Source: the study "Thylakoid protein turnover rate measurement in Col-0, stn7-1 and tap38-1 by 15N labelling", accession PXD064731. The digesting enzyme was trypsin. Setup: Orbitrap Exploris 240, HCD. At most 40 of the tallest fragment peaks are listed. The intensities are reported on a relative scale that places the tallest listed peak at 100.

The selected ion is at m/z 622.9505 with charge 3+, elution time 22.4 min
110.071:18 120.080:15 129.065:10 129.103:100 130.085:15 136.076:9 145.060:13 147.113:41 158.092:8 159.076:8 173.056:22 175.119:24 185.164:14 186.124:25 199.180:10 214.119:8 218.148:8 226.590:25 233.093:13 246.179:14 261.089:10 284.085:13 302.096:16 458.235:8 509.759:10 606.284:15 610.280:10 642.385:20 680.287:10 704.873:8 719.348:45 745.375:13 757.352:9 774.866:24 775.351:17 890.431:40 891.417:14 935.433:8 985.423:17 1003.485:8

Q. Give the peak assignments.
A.
| m/z | ion |
|---|---|
| 147.113 | y1 |
| 246.179 | y2 |
| 642.385 | y6 |
| 1003.485 | y9 |
| 606.284 | y11(2+) |
| 719.348 | y13(2+) |
| 173.056 | b2 |
| 302.096 | b3 |
| 129.103 | y1-18 |
| 130.085 | y1-17 |
| 774.866 | y14-17(2+) |
| 284.085 | b3-18 |
| 145.060 | a2 |
| 110.071 | H immonium |

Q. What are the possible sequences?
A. DGEQPEHANC(+57.02)SPEGLVK (0.99)

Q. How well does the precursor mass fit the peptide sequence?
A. Calc. m/z 622.9477, error +4.4 ppm.

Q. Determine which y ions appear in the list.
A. y1, y2, y6, y9, y11 and y13.

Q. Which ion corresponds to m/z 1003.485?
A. What appears at m/z 1003.485 is y9, namely the last 9 residues (NCSPEGLVK), charge 1+.

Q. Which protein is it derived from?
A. Beta-amylase 3, chloroplastic (BAM3, O23553), residues 424 to 440; the same sequence is also encoded elsewhere (other genes: 1).